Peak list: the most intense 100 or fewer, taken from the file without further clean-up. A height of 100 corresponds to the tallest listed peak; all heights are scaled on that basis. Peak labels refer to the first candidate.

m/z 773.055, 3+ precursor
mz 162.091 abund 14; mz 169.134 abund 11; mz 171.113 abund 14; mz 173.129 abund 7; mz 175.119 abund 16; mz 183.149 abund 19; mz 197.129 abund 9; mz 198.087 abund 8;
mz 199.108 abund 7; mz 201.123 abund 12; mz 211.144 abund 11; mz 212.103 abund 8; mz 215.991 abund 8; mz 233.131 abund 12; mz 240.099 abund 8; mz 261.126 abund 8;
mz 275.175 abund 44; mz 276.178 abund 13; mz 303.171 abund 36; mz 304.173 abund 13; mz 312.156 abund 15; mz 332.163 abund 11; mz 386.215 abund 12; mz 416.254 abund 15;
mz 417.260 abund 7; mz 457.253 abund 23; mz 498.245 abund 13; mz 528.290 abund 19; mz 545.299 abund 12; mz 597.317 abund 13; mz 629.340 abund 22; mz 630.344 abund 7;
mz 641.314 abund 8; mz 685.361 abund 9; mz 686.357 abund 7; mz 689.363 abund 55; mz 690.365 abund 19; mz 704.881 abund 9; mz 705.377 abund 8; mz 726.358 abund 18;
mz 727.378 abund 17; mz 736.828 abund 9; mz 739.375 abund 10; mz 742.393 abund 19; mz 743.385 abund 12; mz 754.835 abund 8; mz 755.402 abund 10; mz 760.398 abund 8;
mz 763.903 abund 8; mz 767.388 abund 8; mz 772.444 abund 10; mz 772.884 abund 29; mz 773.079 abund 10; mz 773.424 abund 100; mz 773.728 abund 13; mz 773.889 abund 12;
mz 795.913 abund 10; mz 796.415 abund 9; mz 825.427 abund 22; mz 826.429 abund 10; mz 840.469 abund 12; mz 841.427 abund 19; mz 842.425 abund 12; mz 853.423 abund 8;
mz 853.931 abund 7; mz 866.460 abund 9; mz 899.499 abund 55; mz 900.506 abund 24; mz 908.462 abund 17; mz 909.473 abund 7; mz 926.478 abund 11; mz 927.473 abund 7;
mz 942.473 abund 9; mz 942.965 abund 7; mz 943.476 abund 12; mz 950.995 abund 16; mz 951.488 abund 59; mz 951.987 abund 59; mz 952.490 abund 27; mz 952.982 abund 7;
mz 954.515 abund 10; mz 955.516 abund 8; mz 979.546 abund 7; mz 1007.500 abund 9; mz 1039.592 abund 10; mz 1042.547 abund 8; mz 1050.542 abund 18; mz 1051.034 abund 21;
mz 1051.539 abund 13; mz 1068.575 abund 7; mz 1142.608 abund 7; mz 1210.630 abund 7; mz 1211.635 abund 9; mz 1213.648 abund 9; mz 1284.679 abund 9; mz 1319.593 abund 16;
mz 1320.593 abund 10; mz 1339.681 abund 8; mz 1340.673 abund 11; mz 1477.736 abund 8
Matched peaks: 951.987 is y17-17(2+) isotope, 951.488 is y17-17(2+), 689.363 is y6, 899.499 is y8, 952.490 is y17-17(2+) 2nd isotope, 900.506 is y8 isotope, 825.427 is b7, 690.365 is y6 isotope, 726.358 is b6, 908.462 is b8-18, 1319.593 is b11, 950.995 is y17-18(2+), 312.156 is internal DVP, 498.245 is b4, 597.317 is b5, 926.478 is b8, 332.163 is internal SPF, 826.429 is b7 isotope, 1320.593 is b11 isotope, 909.473 is b8-18 isotope
Sequences that fit:
* GFH[Carbamidomethyl]VVEVTYDDVPIPNSPFK: 25%
* [Carbamidomethyl]-GFHVVEVTYDDVPIPNSPFK: 5%
The site of the modification is ambiguous.

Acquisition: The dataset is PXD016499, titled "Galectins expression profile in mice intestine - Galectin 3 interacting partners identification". Species sampled: Mus musculus. Recorded for this sample: strain: C57BL/6; material: jejunum enterocytes. For digestion, trypsin was used. Fragmentation type: HCD.